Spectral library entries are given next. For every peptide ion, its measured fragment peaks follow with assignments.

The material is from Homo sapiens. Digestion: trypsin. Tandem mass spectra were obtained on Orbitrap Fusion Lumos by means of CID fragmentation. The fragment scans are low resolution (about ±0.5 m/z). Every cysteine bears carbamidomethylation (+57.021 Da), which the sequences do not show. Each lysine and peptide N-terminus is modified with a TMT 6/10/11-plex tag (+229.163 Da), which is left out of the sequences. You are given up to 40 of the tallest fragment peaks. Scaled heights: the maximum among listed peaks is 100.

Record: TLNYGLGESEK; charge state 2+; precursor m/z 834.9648
331.3:16 "b1"
376.4:25 "y1"
444.3:20 "b2"
505.4:9 "y2"
558.5:30 "b3"
592.4:47 "y3"
693.4:14 "a4"
720.6:8
721.5:49 "y4 or b4"
777.0:49
778.6:68 "y5"
799.0:15
799.8:7
802.3:23
803.0:100
803.8:7
804.9:41
813.1:16
817.5:10
823.9:7
826.0:36 "prec-H2O²⁺"
826.6:31
863.7:8 "a6"
891.7:56 "y6 or b6"
948.6:62 "y7"
986.9:23
1035.5:10
1077.7:35 "b8"
1111.7:34 "y8"
1164.7:10 "b9"
1225.8:40 "y9"
1293.8:31 "b10"
1311.8:8
1338.8:22 "y10"
1439.8:18
1510.9:41
1511.9:35
1513.0:11
1514.0:31
1514.9:17
How sure: 99%

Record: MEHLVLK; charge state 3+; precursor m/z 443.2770
185.3:4
213.3:4
230.3:1
294.9:1
300.3:7
314.3:48 "b3²⁺"
351.4:2
356.8:9
361.7:1
370.9:100 "b4²⁺"
376.4:30 "y1"
377.5:1 "y1 isotope"
397.4:1
406.4:18
419.7:1
420.4:75
431.3:1
434.6:2
462.8:2
476.9:13 "b6²⁺"
477.5:1
488.7:3
489.5:99 "y2"
490.3:13
529.4:1
538.4:1
585.8:2
587.8:3
588.5:56 "y3"
589.5:5 "y3 isotope"
627.4:52 "b3"
628.4:4 "b3 isotope"
701.6:5 "y4"
740.4:6 "b4"
How sure: 99%

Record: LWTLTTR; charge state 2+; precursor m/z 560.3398
175.2:11 "y1"
230.2:36
259.1:9 "y2-NH3"
315.3:19 "a1"
343.3:35 "b1"
360.2:8 "y3-NH3"
376.4:8
440.4:13
464.3:9
490.5:9 "y4"
507.4:10
529.4:28 "b2"
533.9:9
538.4:100
539.4:13
543.1:9
551.4:63 "prec-H2O²⁺"
554.4:8
591.4:17 "y5"
612.5:7 "b3-H2O"
630.5:34 "b3"
696.4:11
725.5:11 "b4-H2O"
743.6:44 "b4"
752.9:9
760.8:8
761.7:16
762.7:12
777.6:86 "y6"
800.6:9
826.6:12 "b5-H2O"
844.6:42 "b5"
890.6:24
927.6:18 "b6-H2O"
945.7:17 "b6"
961.7:35
962.7:36
963.6:21
964.7:28
965.7:27
How sure: 99%

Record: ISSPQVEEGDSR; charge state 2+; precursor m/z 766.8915
230.2:5
262.1:35 "y2"
315.3:5 "a1"
343.3:12 "b1"
430.3:8 "b2"
434.2:6 "y4"
489.3:3 "a3"
517.4:16 "b3"
563.3:10 "y5"
730.8:3
734.0:5
735.0:16
736.1:3
742.6:13 "b5"
743.8:3
745.2:3
746.0:6
749.1:10
750.5:4
751.9:6
755.5:3
758.0:12 "prec-H2O²⁺"
813.6:4 "a6"
841.6:9 "b6"
970.7:19 "b7"
1016.6:20 "y9"
1071.8:3
1099.6:22 "b8"
1103.6:11 "y10"
1156.6:3 "b9"
1190.6:29 "y11"
1271.8:100 "b10"
1273.0:3
1303.7:7
1358.8:4 "b11"
1374.7:10
1375.8:7
1376.7:5
1377.7:8
1378.8:5
How sure: 99%